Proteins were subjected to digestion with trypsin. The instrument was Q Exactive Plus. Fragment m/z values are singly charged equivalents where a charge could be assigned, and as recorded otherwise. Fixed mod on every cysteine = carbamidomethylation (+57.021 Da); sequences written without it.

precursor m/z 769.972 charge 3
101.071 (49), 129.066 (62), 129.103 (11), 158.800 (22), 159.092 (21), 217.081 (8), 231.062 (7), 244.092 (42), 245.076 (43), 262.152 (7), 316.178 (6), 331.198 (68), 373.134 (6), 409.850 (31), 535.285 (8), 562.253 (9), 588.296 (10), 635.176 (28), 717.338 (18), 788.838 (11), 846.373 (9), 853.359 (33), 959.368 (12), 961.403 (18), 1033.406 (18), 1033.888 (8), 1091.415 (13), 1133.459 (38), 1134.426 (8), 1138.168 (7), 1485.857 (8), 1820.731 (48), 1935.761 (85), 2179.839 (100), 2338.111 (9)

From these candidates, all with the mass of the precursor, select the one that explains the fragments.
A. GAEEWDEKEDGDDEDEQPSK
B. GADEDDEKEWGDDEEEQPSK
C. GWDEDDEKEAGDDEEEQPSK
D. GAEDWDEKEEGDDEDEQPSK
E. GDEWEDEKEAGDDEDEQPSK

B
Matched b and y ions: 4 for A, 14 for B, 8 for C, 6 for D and 4 for E.

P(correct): 99%
Annotation:
331.198,y3
588.296,y5
717.338,y6
846.373,y7
961.403,y8
1133.459,y10
788.838,y13 2+
853.359,y14 2+
1820.731,y15
1935.761,y16
2179.839,y18
129.066,b2
244.092,b3
373.134,b4
129.103,y1-H2O
959.368,y16-H2O 2+
101.071,a2
217.081,DE-CO internal
231.062,DD internal
245.076,DE internal
159.092,immonium W